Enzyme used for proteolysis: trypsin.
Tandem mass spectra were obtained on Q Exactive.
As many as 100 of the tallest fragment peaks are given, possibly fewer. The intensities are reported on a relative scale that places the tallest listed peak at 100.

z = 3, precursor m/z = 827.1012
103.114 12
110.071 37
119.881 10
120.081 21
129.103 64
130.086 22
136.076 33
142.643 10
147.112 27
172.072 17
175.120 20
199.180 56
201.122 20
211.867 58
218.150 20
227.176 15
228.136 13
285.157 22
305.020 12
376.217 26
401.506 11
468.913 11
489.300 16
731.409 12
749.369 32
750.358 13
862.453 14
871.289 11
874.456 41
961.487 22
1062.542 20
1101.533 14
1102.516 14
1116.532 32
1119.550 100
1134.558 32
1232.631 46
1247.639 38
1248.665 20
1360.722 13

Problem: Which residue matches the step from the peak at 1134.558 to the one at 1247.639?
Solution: The residue matching the gap of 113.081 is leucine or isoleucine (L/I), residue mass 113.084.

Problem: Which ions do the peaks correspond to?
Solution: F immonium at 120.08 | y1-18 at 129.10 | y1-17 at 130.09 | y1 at 147.11 | int NG at 172.07 | int IL-28 at 199.18 | y2-17 at 201.12 | y2 at 218.15 | int IL at 227.18 | int LNG at 285.16 | y4 at 376.22 | y5 at 489.30 | y7 at 731.41 | b7 at 749.37 | b8 at 862.45 | y8 at 874.46 | y9 at 961.49 | y10 at 1062.54 | y11-18 at 1101.53 | y11-17 at 1102.52 | b11-18 at 1116.53 | y11 at 1119.55 | b11 at 1134.56 | y12 at 1232.63 | b12 at 1247.64 | b13 at 1360.72

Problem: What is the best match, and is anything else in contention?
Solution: KGDFMGILNGTIIGTSE[+14.0157]NQLSAAK
Confidence: 90%
Competing matches: n/a

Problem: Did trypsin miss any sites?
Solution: 1, namely after K1.

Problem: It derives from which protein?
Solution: Protein YloV (yloV, O34751), residues 470 to 493.

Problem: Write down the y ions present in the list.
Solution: y1, y2, y4, y5, y7, y8, y9, y10, y11 and y12.

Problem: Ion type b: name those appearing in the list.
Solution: b7, b8, b11, b12 and b13.